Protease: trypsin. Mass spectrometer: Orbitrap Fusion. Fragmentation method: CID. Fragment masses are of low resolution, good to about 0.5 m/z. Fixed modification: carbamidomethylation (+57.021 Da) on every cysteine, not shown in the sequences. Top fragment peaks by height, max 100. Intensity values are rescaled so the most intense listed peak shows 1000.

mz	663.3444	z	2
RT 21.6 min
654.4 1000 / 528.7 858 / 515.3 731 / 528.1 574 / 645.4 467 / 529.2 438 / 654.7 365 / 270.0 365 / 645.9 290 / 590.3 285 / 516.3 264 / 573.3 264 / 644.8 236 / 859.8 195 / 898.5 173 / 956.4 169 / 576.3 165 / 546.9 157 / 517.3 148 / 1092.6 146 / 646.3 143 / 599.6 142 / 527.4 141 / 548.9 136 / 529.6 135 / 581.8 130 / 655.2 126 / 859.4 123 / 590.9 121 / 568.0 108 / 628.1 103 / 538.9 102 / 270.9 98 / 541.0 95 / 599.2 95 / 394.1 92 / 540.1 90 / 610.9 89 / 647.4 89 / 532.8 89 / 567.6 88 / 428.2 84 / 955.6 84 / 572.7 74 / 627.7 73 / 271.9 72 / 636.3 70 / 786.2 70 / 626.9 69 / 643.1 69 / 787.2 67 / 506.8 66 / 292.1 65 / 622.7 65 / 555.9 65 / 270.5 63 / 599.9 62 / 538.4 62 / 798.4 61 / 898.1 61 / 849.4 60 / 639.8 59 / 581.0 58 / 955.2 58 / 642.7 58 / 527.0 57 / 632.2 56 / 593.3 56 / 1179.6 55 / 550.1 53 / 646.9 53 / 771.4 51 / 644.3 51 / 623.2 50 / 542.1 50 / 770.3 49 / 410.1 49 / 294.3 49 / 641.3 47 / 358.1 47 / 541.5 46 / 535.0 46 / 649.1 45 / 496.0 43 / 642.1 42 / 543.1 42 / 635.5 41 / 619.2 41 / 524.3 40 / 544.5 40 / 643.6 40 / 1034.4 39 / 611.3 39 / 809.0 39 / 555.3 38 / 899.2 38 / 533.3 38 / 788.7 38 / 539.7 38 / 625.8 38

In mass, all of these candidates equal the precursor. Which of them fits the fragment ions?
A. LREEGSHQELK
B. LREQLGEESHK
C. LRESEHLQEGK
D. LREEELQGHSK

Select D (LREEELQGHSK). Matched ions (b and y): 10 for A, 6 for B, 4 for C and 13 for D.

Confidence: high
Peak annotations:
  428.2 y4
  798.4 y7
  528.7 y9^2
  270.0 b2
  528.1 b4
  770.3 b6
  898.5 b7
  955.6 b8
  1092.6 b9
  546.9 b9^2
  1179.6 b10
  654.4 precursor-H2O^2